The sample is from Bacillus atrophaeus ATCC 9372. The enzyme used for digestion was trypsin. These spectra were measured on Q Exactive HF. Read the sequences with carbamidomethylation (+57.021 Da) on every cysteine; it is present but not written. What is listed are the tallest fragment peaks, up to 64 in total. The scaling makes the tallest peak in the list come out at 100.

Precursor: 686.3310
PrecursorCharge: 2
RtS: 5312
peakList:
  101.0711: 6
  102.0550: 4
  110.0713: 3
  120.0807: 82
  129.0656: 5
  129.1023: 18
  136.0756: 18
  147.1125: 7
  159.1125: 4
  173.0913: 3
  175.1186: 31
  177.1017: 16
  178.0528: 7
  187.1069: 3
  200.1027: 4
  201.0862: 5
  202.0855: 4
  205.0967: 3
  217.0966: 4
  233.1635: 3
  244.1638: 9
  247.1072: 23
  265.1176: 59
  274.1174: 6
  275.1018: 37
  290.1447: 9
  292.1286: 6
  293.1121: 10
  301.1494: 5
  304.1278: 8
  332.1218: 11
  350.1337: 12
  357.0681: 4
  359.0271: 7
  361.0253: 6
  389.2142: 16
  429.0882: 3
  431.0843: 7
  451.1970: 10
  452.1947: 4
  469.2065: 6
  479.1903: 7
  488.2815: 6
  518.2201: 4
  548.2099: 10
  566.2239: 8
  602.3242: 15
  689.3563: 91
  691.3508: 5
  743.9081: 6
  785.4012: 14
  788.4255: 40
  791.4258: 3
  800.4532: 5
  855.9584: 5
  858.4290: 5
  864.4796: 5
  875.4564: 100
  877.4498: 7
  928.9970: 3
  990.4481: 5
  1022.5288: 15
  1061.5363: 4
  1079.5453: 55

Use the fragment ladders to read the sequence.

Precursor m/z = 686.3310, charge = 2+, neutral mass = 1370.647 Da.

The y-ion series, read from the C-terminus, with a start of 19.018 (water plus a proton):
y1 175.1186: +156.1008 = R
y2 290.1447: +115.0261 = D
y3 389.2142: +99.0695 = V
y4 488.2815: +99.0673 = V
y5 602.3242: +114.0427 = N
y6 689.3563: +87.0321 = S
y7 788.4255: +99.0692 = V
y8 875.4564: +87.0309 = S
y9 1022.5288: +147.0724 = F
y10 1079.5453: +57.0165 = G
How far from the last y ion to MH+? 292.11 = a gap that fits E + Y (order open)

In the b series, reading runs from the N-terminus and begins at a proton (1.007):
b2 293.1121: +292.1048 = a gap that fits E + Y (order open)
b3 350.1337: +57.0216 = G

Together the steps give <gap 292.1048>GFSVSNVVDR, with each open stretch written as its mass.

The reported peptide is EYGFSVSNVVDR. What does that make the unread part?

EY weighs 292.106, for the gap of 292.1048.
Whole peptide: calculated 1370.647 Da, measured 1370.647.

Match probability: 0.99
What each peak is:
y1+: 175.1186
y2+: 290.1447
y3+: 389.2142
y4+: 488.2815
y5+: 602.3242
y6+: 689.3563
y7+: 788.4255
y8+: 875.4564
y9+: 1022.5288
y10+: 1079.5453
b2+: 293.1121
b3+: 350.1337
y8-NH3+: 858.4290
y10-H2O+: 1061.5363
b2-H2O+: 275.1018
b3-H2O+: 332.1218
b4-H2O+: 479.1903
b5-H2O+: 566.2239
a1+: 102.0550
a2+: 265.1176
int(SV-CO): 159.1125
int(GF-CO): 177.1017
int(SV): 187.1069
int(GF): 205.0967
int(GFS-H2O): 274.1174
int(GFS): 292.1286
int(VSN): 301.1494
F immonium: 120.0807
Y immonium: 136.0756